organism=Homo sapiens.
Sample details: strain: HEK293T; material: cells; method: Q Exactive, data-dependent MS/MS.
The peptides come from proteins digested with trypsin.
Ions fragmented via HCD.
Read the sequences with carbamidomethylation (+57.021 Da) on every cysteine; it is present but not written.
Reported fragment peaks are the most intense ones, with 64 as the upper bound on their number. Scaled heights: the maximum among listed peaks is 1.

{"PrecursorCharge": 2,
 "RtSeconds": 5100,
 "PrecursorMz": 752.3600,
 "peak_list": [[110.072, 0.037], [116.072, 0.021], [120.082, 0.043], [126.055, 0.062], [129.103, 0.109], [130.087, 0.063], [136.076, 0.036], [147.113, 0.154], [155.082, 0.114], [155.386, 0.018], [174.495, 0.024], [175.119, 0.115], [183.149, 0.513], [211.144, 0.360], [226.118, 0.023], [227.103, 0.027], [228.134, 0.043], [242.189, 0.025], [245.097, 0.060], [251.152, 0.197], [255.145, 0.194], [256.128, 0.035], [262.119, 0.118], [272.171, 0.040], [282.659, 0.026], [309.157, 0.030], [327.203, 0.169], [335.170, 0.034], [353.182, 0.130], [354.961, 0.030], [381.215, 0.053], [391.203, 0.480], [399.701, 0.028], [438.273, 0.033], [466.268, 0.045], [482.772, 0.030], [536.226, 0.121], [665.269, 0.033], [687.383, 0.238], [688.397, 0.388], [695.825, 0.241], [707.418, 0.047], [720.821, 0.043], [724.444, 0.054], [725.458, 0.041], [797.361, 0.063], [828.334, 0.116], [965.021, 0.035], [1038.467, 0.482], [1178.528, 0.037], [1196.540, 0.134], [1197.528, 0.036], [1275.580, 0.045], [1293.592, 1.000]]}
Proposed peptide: IPPGTPIYECNSR, probability 0.90
Mods: only the fixed ones
Theoretical neutral mass: 1502.7188 Da
Precursor mass error: -8.8 ppm
Matched intensity: 54%
Protein: Histone-lysine N-methyltransferase SUV39H2 (SUV39H2, Q9H5I1)
Organism: Homo sapiens
Residues whose order the peaks leave open: G4-T5, P6-I7, C10-S12
Ion assignments:
* 175.119 = y1
* 536.226 = y4
* 665.269 = y5
* 828.334 = y6
* 1038.467 = y8
* 1196.540 = y10
* 1293.592 = y11
* 695.825 = y12^2
* 211.144 = b2
* 466.268 = b5
* 1178.528 = y10-H2O
* 1275.580 = y11-H2O
* 183.149 = a2
* 438.273 = a5
* 155.082 = PG internal
* 256.128 = PGT internal
* 353.182 = PPGT internal
* 136.076 = Y immonium